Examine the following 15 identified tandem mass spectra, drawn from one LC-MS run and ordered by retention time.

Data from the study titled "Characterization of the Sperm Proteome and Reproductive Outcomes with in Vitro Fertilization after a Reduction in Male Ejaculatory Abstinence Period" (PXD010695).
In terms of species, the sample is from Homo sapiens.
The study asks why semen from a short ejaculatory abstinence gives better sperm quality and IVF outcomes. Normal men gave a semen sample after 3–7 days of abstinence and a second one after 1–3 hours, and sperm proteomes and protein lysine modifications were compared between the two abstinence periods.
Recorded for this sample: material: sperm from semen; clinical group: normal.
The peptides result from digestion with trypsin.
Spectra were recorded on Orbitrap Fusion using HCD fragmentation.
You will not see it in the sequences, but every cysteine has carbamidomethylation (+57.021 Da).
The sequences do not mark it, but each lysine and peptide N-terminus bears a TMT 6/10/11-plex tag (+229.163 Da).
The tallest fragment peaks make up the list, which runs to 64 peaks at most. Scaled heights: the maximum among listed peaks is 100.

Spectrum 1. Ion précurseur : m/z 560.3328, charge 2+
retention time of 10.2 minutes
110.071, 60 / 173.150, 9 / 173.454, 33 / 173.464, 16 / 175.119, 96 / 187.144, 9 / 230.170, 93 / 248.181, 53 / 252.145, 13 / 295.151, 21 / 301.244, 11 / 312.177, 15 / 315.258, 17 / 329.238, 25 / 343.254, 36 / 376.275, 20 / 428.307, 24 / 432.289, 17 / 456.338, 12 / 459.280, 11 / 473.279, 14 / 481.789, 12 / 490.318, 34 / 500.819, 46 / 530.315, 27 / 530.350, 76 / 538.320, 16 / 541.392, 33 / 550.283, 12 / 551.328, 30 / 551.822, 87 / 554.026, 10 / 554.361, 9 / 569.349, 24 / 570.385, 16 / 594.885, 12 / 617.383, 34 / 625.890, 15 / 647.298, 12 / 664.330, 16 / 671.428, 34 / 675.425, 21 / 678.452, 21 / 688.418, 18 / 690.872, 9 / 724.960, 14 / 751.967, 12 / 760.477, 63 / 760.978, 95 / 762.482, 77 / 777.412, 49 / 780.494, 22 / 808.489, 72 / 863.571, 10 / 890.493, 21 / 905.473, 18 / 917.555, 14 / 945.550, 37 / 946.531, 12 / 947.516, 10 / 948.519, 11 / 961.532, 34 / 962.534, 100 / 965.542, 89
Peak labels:
110.071: immonium H
175.119: y1
230.170: cleaved tag
295.151: y2-NH3
312.177: y2
315.258: a1
343.254: b1
456.338: b2
473.279: b6++
550.283: y4
551.328: parent-H2O++
551.822: parent-NH3++
570.385: b3
647.298: y5-NH3
664.330: y5
671.428: b4
777.412: y6
780.494: a5
808.489: b5
917.555: a6
945.550: b6
What it could be:
1. LLNTHHR: 0.99

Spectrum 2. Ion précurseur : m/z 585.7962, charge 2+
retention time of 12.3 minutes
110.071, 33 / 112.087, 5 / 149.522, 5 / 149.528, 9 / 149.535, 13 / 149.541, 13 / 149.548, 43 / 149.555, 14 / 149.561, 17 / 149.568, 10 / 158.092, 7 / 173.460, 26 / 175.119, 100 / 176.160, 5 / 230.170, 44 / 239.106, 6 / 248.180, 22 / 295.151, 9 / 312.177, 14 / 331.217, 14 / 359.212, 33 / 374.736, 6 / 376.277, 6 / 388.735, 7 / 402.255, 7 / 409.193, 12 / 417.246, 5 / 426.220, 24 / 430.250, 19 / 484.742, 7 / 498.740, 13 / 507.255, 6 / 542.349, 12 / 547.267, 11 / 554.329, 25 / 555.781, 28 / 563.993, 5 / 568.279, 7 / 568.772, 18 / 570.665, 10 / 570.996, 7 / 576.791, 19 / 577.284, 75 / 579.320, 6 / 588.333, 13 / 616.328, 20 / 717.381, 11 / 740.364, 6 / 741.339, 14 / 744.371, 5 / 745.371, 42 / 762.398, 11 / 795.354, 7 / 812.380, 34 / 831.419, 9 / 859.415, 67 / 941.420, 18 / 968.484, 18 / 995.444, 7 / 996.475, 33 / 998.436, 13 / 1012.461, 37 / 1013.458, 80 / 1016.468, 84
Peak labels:
110.071: immonium H
112.087: immonium R-NH3
158.092: y1-NH3
175.119: y1
230.170: cleaved tag
295.151: y2-NH3
312.177: y2
331.217: a1
359.212: b1
402.255: a2
409.193: y3-NH3
426.220: y3
430.250: b2
498.740: b6++
576.791: parent-H2O++
577.284: parent-NH3++
588.333: a3
616.328: b3
717.381: a4
741.339: y5
745.371: b4
795.354: y6-NH3
812.380: y6
831.419: a5
859.415: b5
968.484: a6
996.475: b6
What it could be:
1. EAWENHR: 0.99

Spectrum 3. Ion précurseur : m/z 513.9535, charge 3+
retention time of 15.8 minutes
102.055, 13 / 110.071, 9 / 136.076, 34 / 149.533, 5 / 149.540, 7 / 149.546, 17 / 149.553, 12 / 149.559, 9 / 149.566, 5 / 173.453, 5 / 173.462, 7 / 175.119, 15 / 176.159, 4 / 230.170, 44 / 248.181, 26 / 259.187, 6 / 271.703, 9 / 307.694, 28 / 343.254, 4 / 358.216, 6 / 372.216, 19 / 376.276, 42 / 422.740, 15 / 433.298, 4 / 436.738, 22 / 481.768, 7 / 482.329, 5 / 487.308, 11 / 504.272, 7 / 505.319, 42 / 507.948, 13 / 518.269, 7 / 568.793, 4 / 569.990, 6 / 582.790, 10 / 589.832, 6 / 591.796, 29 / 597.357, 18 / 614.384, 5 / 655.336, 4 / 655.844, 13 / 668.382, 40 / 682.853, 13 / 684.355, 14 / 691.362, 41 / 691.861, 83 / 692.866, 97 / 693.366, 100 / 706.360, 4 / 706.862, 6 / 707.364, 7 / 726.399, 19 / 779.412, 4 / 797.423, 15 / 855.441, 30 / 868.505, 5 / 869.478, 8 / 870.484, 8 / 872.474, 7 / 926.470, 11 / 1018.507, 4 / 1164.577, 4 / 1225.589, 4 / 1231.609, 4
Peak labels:
102.055: immonium E
136.076: immonium Y
230.170: cleaved tag
307.694: b3++
343.254: b1
372.216: b4++
376.276: y1
436.738: b5++
482.329: b2-NH3
487.308: y2-H2O
505.319: y2
507.948: parent-H2O+++
518.269: b6++
582.790: b7++
597.357: b3-NH3
614.384: b3
668.382: y3
726.399: b4-NH3
779.412: y4-H2O
797.423: y4
855.441: b5-NH3
872.474: b5
926.470: y5
1018.507: b6-NH3
1164.577: b7
What it could be:
1. LRDEEYEK: 0.99

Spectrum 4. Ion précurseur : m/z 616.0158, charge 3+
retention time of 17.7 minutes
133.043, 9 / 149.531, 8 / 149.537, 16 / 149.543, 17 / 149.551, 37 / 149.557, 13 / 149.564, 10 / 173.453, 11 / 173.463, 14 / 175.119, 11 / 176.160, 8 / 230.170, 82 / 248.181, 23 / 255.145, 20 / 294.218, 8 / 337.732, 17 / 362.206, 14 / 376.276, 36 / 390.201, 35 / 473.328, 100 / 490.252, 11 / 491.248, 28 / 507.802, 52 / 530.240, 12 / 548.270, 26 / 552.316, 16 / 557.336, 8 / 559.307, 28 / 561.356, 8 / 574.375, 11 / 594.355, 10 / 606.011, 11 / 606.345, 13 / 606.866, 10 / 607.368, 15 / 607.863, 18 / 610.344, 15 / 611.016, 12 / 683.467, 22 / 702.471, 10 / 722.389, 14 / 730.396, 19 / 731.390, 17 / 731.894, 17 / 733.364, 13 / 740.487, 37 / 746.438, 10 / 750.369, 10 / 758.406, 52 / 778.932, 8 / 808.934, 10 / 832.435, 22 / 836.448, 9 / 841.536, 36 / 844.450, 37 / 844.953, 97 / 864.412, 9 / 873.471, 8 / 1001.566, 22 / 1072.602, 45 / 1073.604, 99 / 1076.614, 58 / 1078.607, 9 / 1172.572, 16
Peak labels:
133.043: immonium C(cam)
175.119: y1
230.170: cleaved tag
255.145: y2-NH3
294.218: b1++
337.732: b2++
507.802: b6++
557.336: b7++
607.863: b8++
610.344: parent-NH3+++
722.389: b10-H2O++
731.390: b10++
731.894: b10++ iso1
733.364: y6
778.932: b11-H2O++
832.435: y7
1172.572: y11
What it could be:
1. KSPGADVTCSLPR: 0.99
Likely interfering peptide: CTGPLPK, 2+, precursor 615.87. Ions: y1 376.276, y2 473.328, b2 491.248, b3 548.270, y4 683.467, y5 740.487, b5 758.406, y6 841.536

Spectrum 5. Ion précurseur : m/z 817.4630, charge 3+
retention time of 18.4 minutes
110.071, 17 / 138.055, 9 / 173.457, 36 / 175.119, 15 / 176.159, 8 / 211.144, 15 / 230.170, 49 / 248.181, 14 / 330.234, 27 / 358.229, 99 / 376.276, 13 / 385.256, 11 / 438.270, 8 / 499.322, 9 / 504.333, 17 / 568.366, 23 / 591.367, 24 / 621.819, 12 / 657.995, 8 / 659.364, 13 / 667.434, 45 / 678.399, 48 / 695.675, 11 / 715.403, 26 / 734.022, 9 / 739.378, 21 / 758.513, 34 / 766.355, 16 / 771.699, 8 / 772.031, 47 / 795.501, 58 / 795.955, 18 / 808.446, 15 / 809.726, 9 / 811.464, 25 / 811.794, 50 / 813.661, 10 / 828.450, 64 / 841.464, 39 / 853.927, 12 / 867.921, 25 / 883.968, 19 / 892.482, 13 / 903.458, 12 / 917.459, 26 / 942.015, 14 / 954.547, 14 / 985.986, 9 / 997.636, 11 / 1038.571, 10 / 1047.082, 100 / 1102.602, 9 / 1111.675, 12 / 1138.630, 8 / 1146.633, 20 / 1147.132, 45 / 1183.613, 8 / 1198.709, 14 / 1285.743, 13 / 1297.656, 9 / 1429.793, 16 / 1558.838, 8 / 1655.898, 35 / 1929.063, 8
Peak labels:
175.119: y1
211.144: int(PL)
230.170: cleaved tag
330.234: a1
358.229: b1
385.256: y3
438.270: int(PLVQ)
499.322: y7++
568.366: b3
667.434: b4
715.403: y13++
811.464: parent-H2O+++
811.794: parent-NH3+++
828.450: y15++
883.968: y16-NH3++
892.482: y16++
942.015: y17++
997.636: y7
1038.571: y19-NH3++
1047.082: y19++
1111.675: y9
1138.630: b19++
1198.709: y10
1285.743: y11
1429.793: y13
1558.838: y14
1655.898: y15
What it could be:
1. QPLVQPEGSSSGGPGTKPLR: 0.99

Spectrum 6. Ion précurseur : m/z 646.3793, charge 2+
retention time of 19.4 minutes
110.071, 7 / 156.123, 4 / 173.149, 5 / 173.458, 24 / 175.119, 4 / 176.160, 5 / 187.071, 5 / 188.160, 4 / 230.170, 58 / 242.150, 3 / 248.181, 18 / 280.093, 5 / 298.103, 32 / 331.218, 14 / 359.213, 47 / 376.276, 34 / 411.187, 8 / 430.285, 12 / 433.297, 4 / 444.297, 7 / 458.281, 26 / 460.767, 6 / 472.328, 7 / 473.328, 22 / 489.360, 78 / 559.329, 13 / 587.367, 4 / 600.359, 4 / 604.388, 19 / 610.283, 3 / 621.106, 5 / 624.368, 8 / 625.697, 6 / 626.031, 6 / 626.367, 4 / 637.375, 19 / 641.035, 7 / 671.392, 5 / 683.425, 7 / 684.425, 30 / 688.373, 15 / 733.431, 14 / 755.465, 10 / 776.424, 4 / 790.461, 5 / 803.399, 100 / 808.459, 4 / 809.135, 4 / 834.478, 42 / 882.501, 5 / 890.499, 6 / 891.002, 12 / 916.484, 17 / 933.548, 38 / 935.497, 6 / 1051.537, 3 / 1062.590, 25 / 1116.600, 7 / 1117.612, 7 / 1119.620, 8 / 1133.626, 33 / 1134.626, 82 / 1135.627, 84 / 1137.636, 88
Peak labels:
230.170: cleaved tag
331.218: a1
359.213: b1
376.276: y1
430.285: a2
458.281: b2
489.360: y2
559.329: b3
604.388: y3
637.375: parent-H2O++
688.373: b4
733.431: y4
803.399: b5
834.478: y5
916.484: b6
933.548: y6
What it could be:
1. EVTEDLK: 0.99

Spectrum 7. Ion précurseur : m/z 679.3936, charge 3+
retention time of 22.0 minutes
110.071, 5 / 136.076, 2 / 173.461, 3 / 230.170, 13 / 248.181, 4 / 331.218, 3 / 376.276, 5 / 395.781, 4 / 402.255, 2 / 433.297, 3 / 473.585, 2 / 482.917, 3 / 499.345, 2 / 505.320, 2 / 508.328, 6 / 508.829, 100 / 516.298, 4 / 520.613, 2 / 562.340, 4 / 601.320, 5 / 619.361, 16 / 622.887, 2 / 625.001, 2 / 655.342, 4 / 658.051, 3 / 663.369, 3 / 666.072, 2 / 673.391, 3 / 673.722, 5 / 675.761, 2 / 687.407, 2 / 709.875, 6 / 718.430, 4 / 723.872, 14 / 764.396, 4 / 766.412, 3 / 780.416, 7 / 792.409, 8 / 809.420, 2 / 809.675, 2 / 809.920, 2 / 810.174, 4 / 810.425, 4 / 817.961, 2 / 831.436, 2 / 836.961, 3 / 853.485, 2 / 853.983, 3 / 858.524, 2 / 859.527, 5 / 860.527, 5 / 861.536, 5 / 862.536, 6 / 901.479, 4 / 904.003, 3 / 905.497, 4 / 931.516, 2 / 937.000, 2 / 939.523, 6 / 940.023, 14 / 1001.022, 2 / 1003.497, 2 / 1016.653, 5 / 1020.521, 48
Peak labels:
230.170: cleaved tag
331.218: b1
376.276: y1
395.781: y3++
402.255: b2
433.297: y2
508.829: y5++
516.298: b3
622.887: y7++
663.369: b4
673.391: parent-H2O+++
673.722: parent-NH3+++
687.407: y8++
792.409: b5
817.961: y10++
853.485: y11++
853.983: y11++ iso1
905.497: b6
1003.497: b7-NH3
1016.653: y5
1020.521: b7
What it could be:
1. TANFEIDPEKGK: 0.99

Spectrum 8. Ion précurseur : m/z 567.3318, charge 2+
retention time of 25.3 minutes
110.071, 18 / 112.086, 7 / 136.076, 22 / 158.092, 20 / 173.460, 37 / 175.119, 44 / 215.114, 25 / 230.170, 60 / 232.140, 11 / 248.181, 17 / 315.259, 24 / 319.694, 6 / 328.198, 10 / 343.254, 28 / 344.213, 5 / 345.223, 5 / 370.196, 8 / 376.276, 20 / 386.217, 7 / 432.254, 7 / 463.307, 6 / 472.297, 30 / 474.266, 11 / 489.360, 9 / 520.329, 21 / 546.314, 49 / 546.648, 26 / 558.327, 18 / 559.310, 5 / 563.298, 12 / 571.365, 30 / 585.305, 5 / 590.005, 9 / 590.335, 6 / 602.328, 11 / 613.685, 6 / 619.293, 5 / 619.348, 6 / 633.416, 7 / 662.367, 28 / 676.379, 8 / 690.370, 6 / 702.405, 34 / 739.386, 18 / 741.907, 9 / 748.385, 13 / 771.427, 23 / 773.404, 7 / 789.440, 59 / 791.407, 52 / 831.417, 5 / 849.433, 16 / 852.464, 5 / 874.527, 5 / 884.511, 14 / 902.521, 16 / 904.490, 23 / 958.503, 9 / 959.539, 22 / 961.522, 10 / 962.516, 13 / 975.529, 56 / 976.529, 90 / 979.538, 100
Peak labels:
112.086: immonium R-NH3
158.092: y1-NH3
175.119: y1
215.114: y2-NH3
230.170: cleaved tag
232.140: y2
315.259: a1
328.198: y3-NH3
343.254: b1
345.223: y3
432.254: y4
472.297: b2
558.327: parent-H2O++
563.298: y5
571.365: b3
662.367: y6
702.405: b4
771.427: b5-H2O
773.404: y7-H2O
789.440: b5
791.407: y7
874.527: a6
884.511: b6-H2O
902.521: b6
959.539: b7
What it could be:
1. IEVMSLGR: 0.99

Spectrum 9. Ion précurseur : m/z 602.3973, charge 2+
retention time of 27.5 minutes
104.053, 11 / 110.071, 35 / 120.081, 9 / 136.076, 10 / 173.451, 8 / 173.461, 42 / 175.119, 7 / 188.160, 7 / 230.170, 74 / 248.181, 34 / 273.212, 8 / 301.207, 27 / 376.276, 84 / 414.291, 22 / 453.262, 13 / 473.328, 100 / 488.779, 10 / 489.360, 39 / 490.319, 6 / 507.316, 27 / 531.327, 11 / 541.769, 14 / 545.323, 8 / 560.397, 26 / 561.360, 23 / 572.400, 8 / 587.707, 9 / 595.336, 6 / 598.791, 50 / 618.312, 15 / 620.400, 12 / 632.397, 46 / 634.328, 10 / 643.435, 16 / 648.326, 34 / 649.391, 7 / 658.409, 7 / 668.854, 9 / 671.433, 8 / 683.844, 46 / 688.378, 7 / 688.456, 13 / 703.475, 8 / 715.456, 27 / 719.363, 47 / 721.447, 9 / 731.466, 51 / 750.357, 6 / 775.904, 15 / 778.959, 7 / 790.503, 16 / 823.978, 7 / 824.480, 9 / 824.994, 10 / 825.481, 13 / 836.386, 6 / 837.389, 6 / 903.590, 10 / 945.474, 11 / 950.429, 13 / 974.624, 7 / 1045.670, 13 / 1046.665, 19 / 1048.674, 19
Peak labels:
120.081: immonium F
230.170: cleaved tag
273.212: a1
301.207: b1
376.276: y1
414.291: b2
473.328: y2
561.360: b3
572.400: y3
632.397: b4
643.435: y4
703.475: a5
731.466: b5
790.503: y5
903.590: y6
What it could be:
1. ALFAVPK: 0.99

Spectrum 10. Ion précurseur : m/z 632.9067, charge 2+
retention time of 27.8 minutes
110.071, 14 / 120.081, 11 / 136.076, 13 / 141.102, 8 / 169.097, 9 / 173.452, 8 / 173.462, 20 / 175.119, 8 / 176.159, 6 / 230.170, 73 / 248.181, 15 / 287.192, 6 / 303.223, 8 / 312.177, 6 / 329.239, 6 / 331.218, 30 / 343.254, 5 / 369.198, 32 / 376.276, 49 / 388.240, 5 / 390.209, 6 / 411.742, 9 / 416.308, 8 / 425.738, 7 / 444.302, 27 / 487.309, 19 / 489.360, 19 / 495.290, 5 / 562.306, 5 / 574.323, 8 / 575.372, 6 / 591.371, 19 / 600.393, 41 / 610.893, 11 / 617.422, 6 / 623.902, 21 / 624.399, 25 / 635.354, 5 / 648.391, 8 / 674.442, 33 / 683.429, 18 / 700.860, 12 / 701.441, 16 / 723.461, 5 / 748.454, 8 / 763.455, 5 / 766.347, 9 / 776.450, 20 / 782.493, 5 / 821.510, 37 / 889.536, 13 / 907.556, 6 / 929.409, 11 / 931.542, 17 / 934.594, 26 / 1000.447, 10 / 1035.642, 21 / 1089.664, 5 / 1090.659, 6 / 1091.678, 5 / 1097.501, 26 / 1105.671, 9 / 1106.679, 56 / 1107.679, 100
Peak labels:
120.081: immonium F
230.170: cleaved tag
303.223: a1
331.218: b1
376.276: y1
416.308: a2
444.302: b2
489.360: y2
591.371: b3
600.393: y3-NH3
617.422: y3
623.902: parent-H2O++
624.399: parent-H2O++ iso1
648.391: b4
674.442: y4
748.454: a5
776.450: b5
821.510: y5
889.536: b6
934.594: y6
What it could be:
1. TLFGQLK: 0.98

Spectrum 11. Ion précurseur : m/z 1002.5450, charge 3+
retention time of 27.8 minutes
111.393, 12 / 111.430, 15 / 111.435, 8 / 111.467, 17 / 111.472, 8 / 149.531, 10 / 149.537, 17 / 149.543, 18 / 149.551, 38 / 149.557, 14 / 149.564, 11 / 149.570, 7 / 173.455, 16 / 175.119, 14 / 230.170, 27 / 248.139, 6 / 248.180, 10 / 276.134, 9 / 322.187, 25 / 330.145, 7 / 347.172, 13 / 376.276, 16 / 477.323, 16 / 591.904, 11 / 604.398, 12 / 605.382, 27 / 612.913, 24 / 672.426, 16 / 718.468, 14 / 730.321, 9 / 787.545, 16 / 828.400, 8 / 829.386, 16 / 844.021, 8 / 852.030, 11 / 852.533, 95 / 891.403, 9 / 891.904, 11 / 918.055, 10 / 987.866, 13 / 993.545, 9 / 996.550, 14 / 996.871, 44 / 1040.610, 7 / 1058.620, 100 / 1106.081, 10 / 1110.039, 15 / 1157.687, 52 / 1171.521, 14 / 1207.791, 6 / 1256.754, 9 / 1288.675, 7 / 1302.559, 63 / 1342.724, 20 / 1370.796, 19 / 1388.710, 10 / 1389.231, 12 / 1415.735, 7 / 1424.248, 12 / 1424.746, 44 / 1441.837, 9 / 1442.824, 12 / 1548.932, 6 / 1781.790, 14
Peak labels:
175.119: y1
230.170: cleaved tag
322.187: y2
604.398: b7-NH3++
612.913: b7++
787.545: b3
844.021: b12-NH3++
852.533: b12++
891.403: y15++
891.904: y15++ iso1
918.055: b13++
996.871: parent-NH3+++
1110.039: y19++
1171.521: y9
1207.791: b7-NH3
1288.675: y20++
1302.559: y10
1342.724: b20++
1781.790: y15
What it could be:
1. SLKPLARPPGLDMPFCNTTEFR: 0.90

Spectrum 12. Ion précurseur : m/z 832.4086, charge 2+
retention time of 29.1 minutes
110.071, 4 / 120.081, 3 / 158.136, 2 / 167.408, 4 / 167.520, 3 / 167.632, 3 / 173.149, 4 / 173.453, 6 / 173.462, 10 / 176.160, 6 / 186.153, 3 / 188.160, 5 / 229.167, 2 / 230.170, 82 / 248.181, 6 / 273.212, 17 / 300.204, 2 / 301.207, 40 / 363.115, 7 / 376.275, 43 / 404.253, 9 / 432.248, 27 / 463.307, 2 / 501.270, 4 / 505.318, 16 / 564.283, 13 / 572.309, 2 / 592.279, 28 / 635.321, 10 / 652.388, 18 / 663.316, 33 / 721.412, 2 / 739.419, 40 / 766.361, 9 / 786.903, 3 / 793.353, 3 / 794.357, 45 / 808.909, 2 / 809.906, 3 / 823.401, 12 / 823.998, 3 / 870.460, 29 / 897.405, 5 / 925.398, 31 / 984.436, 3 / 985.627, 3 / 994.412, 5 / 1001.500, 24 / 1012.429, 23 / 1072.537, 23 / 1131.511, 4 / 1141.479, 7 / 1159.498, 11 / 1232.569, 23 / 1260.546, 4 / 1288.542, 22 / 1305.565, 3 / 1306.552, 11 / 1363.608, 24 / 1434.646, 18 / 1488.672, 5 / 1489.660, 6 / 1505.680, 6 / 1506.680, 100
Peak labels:
120.081: immonium F
230.170: cleaved tag
273.212: a1
301.207: b1
363.115: int(MCA)
376.275: y1
404.253: a2
432.248: b2
505.318: y2
564.283: a3
592.279: b3
635.321: a4
652.388: y3
663.316: b4
721.412: y4-H2O
739.419: y4
766.361: a5
794.357: b5
823.401: parent-H2O++
870.460: y5
897.405: a6
925.398: b6
984.436: a7
994.412: b7-H2O
1001.500: y6
1012.429: b7
1072.537: y7
1141.479: b8-H2O
1159.498: b8
1232.569: y8
1260.546: a9
1288.542: b9
1363.608: y9
What it could be:
1. AMCAMMSFEK: 0.99

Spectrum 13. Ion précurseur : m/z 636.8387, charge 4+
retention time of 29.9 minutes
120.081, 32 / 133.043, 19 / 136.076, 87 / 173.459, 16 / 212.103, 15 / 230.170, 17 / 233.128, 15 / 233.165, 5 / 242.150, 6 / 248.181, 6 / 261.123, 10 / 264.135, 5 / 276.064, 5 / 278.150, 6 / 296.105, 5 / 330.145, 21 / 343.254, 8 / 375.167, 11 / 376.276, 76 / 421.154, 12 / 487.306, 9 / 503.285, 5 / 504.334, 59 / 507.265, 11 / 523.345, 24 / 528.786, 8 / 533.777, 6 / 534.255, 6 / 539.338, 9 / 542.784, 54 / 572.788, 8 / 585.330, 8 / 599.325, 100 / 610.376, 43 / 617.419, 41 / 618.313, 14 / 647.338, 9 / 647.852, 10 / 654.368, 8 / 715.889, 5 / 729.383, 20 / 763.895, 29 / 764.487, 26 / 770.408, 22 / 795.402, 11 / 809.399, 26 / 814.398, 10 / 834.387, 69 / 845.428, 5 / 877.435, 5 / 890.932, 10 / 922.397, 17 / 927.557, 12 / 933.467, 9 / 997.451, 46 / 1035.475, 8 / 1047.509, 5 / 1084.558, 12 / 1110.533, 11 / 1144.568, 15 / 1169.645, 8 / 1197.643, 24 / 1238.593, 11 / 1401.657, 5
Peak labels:
120.081: immonium F
133.043: immonium C(cam)
136.076: immonium Y
230.170: cleaved tag
233.128: int(PY-CO)
242.150: int(LQ)
261.123: int(PY)
376.276: y1
421.154: int(PYC)
487.306: y2-NH3
504.334: y2
507.265: b8++
533.777: b9-H2O++
542.784: b9++
599.325: b10++
617.419: y3
647.852: b11++
729.383: b12++
764.487: y4
809.399: b13++
890.932: b14++
927.557: y5
1084.558: b9
1169.645: a10
1197.643: b10
What it could be:
1. RADGEAPSALPYCYFLQK: 0.99
Likely interfering peptide: ICDTDYIQYPNYCSFK, 4+, precursor 637.06. Ions: b2 503.285, y2 523.345, y3 610.376, b3 618.313, y4 770.408, b5 834.387, y5 933.467, b6 997.451, y6 1047.509, b7 1110.533, y7 1144.568, b8 1238.593, b9 1401.657

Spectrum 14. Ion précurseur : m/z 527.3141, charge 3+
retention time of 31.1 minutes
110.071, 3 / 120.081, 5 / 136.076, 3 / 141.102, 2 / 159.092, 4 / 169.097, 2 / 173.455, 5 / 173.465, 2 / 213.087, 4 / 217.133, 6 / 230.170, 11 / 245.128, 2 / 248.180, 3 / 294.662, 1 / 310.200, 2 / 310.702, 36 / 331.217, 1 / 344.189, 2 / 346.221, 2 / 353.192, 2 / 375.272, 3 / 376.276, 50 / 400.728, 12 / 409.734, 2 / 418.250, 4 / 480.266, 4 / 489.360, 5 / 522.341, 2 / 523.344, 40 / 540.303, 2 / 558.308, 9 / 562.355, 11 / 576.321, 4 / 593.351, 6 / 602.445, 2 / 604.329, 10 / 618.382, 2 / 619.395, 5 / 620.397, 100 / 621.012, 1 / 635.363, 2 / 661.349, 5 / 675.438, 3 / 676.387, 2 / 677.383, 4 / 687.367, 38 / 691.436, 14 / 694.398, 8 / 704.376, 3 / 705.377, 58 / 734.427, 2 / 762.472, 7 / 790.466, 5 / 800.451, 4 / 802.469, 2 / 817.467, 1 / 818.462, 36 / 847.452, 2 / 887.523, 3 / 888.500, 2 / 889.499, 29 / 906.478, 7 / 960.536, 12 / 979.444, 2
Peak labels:
120.081: immonium F
141.102: int(AP-CO)
159.092: immonium W
169.097: int(AP)
217.133: int(PF-CO)
230.170: cleaved tag
245.128: int(PF)
310.702: y3++
331.217: b1
346.221: y4++
376.276: y1
418.250: b2
523.344: y2
604.329: b3
620.397: y3
677.383: a4
687.367: b4-H2O
691.436: y4
705.377: b4
762.472: y5
790.466: parent++
800.451: b5-H2O
818.462: b5
889.499: b6
960.536: b7
What it could be:
1. TSWTLAAPFK: 0.99

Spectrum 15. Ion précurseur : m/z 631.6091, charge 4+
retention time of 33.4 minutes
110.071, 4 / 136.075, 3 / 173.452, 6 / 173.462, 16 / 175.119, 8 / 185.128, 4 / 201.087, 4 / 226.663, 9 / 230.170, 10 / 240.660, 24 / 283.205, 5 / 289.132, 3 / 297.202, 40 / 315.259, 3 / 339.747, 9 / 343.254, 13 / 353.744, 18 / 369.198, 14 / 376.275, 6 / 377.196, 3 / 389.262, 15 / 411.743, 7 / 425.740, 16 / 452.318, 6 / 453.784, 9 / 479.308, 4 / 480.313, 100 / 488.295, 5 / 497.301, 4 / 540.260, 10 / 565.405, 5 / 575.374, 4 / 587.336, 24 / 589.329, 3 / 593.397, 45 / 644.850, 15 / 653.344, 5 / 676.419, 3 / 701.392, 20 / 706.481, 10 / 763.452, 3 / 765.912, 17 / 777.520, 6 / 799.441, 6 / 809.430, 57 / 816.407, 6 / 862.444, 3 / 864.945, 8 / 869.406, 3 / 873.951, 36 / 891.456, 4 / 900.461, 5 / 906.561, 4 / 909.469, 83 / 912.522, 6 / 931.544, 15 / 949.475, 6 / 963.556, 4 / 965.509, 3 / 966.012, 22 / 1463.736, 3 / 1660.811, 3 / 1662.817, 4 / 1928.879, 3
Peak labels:
110.071: immonium H
136.075: immonium Y
175.119: y1
185.128: int(LA)
201.087: int(AE)
230.170: cleaved tag
240.660: b2++
289.132: y2-NH3
297.202: b3++
315.259: a1
343.254: b1
353.744: b4++
377.196: y3
389.262: b5++
452.318: a2
453.784: b6++
480.313: b2
488.295: b7-H2O++
497.301: b7++
540.260: y4
565.405: a3
587.336: y7++
593.397: b3
644.850: y8++
653.344: y5
701.392: y9++
706.481: b4
765.912: y10++
777.520: b5
809.430: y11++
816.407: y6
864.945: y12-H2O++
873.951: y12++
900.461: y13-H2O++
906.561: b6
909.469: y13++
966.012: y14++
What it could be:
1. LHLLAESEIDKYLYAMR: 0.99